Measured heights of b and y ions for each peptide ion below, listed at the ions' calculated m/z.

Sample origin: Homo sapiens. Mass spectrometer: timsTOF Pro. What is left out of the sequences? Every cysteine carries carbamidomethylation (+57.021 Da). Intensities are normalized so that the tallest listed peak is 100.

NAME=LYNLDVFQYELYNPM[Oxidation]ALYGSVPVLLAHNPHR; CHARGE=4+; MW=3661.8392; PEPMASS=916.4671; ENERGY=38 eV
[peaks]
391.198	61 [b3+];
523.274	100 [y4+];
619.309	40 [b5+];
718.377	42 [b6+];
780.426	54 [y14++];
844.454	76 [y7+];
865.445	55 [b7+];
872.486	53 [y16++];
993.504	42 [b8+];
994.530	66 [y18++];
1051.552	30 [y19++]

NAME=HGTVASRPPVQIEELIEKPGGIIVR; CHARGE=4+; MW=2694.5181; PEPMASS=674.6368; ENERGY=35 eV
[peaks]
296.135	31 [b3+];
395.204	46 [b4+];
500.355	57 [y4+];
565.807	81 [b11++];
597.882	100 [y11++];
614.398	87 [y6+];
686.870	81 [b13++];
709.374	58 [b7+];
711.451	85 [y7+];
751.392	58 [b14++];
807.934	51 [b15++];
839.546	56 [y8+];
928.997	42 [b17++];
968.589	62 [y9+];
1081.673	38 [y10+];
1151.168	66 [y21++]

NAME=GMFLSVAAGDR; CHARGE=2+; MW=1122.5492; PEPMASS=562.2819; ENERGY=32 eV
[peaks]
336.138	22 [b3+];
347.167	33 [y3+];
418.204	43 [y4+];
449.222	24 [b4+];
489.242	40 [y5+];
536.254	42 [b5+];
588.310	39 [y6+];
675.342	100 [y7+];
788.426	75 [y8+];
935.495	32 [y9+];
949.445	18 [b10+]

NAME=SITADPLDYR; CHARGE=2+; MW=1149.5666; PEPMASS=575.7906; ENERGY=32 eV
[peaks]
302.171	31 [b3+];
338.182	33 [y2+];
488.235	28 [b5+];
566.293	22 [y4+];
585.288	31 [b6+];
663.346	100 [y5+];
778.373	25 [y6+];
813.399	17 [b8+];
849.410	42 [y7+];
950.458	27 [y8+]

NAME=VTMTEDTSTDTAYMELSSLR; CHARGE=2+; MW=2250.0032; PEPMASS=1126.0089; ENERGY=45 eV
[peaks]
462.267	94 [y4+];
562.254	39 [b5+];
575.351	65 [y5+];
677.281	30 [b6+];
704.394	82 [y6+];
778.329	100 [b7+];
998.498	55 [y8+];
1069.535	18 [y9+];
1170.582	52 [y10+]

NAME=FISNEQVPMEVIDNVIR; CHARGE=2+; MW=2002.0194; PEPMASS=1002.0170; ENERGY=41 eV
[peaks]
288.203	71 [y2+];
501.314	27 [y4+];
591.277	64 [b5+];
616.341	59 [y5+];
719.336	80 [b6+];
818.404	100 [b7+];
828.494	53 [y7+];
957.536	8 [y8+];
1088.577	71 [y9+];
1185.630	70 [y10+];
1284.698	43 [y11+];
1412.757	45 [y12+]

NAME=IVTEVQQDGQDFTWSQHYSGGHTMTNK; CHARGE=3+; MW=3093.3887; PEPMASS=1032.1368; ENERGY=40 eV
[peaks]
213.160	22 [b2+];
314.207	17 [b3+];
362.203	27 [y3+];
423.200	18 [y8++];
443.250	45 [b4+];
493.244	26 [y4+];
542.318	100 [b5+];
548.248	22 [y10++];
594.292	28 [y5+];
616.777	15 [y11++];
670.377	43 [b6+];
680.807	23 [y12++];
724.323	39 [y13++];
731.350	10 [y6+];
788.372	12 [y7+];
798.436	20 [b7+];
817.362	37 [y14++];
845.393	24 [y8+];
867.886	25 [y15++];
913.463	29 [b8+];
932.425	22 [y9+];
941.420	14 [y16++];
970.484	18 [b9+];
998.934	15 [y17++];
1000.461	14 [b17++];
1062.963	20 [y18++];
1091.474	23 [y19++];
1095.489	17 [y10+];
1098.543	13 [b10+];
1148.987	15 [y20++];
1154.019	19 [b20++];
1182.530	2 [b21++];
1213.017	31 [y21++];
1213.570	12 [b11+];
1232.548	15 [y11+];
1251.059	12 [b22++];
1277.046	49 [y22++];
1301.583	13 [b23++];
1326.580	13 [y23++];
1360.638	17 [b12+];
1367.104	19 [b24++];
1391.102	15 [y24++];
1441.625	29 [y25++];
1447.638	11 [y13+];
1491.160	8 [y26++]

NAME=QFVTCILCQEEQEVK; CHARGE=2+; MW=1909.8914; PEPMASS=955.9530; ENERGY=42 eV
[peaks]
276.134	51 [b2+];
503.282	100 [y4+];
749.365	62 [b6+];
761.368	45 [y6+];
862.449	86 [b7+];
889.426	65 [y7+];
1049.457	39 [y8+];
1162.541	33 [y9+];
1275.625	62 [y10+]